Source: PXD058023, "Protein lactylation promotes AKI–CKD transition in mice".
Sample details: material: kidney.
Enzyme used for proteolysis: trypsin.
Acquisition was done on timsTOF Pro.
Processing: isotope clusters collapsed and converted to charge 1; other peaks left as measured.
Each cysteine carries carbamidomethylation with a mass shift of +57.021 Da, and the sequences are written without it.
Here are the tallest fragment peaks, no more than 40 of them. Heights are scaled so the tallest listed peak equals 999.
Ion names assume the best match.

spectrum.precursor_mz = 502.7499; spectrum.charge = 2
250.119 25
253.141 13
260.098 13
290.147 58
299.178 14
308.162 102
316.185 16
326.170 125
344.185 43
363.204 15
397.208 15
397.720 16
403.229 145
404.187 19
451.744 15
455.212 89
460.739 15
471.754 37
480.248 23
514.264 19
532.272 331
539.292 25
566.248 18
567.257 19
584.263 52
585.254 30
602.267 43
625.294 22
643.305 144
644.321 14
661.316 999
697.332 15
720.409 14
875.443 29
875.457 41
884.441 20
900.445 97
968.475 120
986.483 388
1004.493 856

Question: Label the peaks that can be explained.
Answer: 290.147 is y2 +DR | 403.229 is y3 +L | 532.272 is y4 +E | 661.316 is y5 +E | 875.443 is y6 +K[hydroxyisobutyryl] | 344.185 is b2 +EK[hydroxyisobutyryl] | 602.267 is b4 +EE | 514.264 is y4-H2O | 643.305 is y5-H2O | 326.170 is b2-H2O | 455.212 is b3-H2O | 584.263 is b4-H2O | 697.332 is b5-H2O | 316.185 is a2 | 1004.493 is precursor

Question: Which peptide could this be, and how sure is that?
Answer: EK[hydroxyisobutyryl]EELDR
Match confidence: highly likely, 85%

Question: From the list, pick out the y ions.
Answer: y2, y3, y4, y5 and y6.